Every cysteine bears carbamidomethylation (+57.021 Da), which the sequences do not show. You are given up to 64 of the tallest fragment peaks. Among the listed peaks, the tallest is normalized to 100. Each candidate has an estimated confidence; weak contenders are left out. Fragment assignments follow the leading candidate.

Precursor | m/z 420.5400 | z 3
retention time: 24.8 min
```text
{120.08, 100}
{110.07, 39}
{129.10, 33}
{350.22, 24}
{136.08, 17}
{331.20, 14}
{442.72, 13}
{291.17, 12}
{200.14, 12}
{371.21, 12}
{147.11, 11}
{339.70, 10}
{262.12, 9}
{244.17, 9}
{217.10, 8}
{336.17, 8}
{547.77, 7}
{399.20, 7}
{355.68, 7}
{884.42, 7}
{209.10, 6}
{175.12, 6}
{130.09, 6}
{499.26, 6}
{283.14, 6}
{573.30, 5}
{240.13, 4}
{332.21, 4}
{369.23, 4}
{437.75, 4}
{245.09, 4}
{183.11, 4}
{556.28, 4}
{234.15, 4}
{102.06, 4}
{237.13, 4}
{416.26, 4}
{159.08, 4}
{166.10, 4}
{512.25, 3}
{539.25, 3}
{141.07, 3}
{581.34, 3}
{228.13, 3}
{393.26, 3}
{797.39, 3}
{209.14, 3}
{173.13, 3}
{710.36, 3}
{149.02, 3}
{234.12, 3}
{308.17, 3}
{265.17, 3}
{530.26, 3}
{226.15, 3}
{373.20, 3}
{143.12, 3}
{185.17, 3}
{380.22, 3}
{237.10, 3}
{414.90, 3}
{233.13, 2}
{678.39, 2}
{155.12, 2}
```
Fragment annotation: {"y(1)": 147.11, "y(2)": 244.17, "y(3)": 331.20, "y(3)^2": 166.10, "y(5)": 573.30, "y(6)": 710.36, "y(6)^2": 355.68, "y(7)": 797.39, "y(7)^2": 399.20, "y(8)": 884.42, "y(8)^2": 442.72, "y(9)^2": 499.26, "y(10)^2": 556.28, "b(2)": 262.12, "y(1)-H2O": 129.10, "y(1)-NH3": 130.09, "y(2)-H2O": 226.15, "y(10)-NH3^2": 547.77, "b(2)-NH3": 245.09, "a(2)": 234.12, "internal NI-CO": 200.14, "internal NI": 228.13, "immonium H": 110.07, "immonium F": 120.08}
ID: FNISSHNQSPK as its M+1 isotope (medium, 65%); or FN[Deamidated]ISSHNQSPK (very low, 25%)
The extra dalton could be deamidation or an isotope peak.
From protein: Anaphase-promoting complex subunit 1 (ANAPC1, Q9H1A4)
Species: Homo sapiens

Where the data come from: The sample was obtained from Homo sapiens. The sample: strain: UT-7; material: cultured cells; fraction: SCX fraction 4; method: Q Exactive, label-free. The digestion used trypsin. Spectra were acquired by HCD fragmentation.